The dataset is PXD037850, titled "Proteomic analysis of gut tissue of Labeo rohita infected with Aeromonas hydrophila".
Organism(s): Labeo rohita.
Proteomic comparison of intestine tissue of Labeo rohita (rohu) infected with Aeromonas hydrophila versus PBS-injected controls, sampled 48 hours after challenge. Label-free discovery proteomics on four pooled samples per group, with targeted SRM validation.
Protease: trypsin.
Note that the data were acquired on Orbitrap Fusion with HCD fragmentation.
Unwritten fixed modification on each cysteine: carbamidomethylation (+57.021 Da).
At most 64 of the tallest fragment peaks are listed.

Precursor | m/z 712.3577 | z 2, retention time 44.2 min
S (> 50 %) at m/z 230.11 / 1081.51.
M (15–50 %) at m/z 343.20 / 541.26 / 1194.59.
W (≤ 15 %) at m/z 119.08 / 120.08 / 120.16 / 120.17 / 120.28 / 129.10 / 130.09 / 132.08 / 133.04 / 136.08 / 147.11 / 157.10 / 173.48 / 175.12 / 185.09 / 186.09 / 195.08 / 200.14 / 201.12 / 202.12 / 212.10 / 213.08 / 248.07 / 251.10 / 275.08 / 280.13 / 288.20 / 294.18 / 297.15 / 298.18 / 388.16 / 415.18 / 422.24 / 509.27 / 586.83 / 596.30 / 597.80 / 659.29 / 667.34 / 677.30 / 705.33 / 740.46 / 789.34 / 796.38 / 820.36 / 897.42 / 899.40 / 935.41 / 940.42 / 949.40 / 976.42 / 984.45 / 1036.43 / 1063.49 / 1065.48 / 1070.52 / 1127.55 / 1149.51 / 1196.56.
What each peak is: 147.11 -> y1 | 294.18 -> y2 | 422.24 -> y3 | 509.27 -> y4 | 596.30 -> y5 | 667.34 -> y6 | 796.38 -> y7 | 897.42 -> y8 | 984.45 -> y9 | 1081.51 -> y10 | 541.26 -> y10^2 | 1194.59 -> y11 | 597.80 -> y11^2 | 230.11 -> b2 | 343.20 -> b3 | 129.10 -> y1-H2O | 130.09 -> y1-NH3 | 1063.49 -> y10-H2O | 212.10 -> b2-H2O | 213.08 -> b2-NH3 | 202.12 -> a2 | 157.10 -> internal PS-CO | 185.09 -> internal PS | 298.18 -> internal LPS | 415.18 -> internal PSTE | 120.08 -> imm F
Assignment: TQLPSTEASSQFK (0.99)
Formula: C61H98N16O23; Share of listed intensity explained: 70%; Cleavages seen: 11 of 12; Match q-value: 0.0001; Protein match: E1 ubiquitin-activating enzyme (ROHU_023509, A0A498MPV8); Neutral mass: 1422.701 Da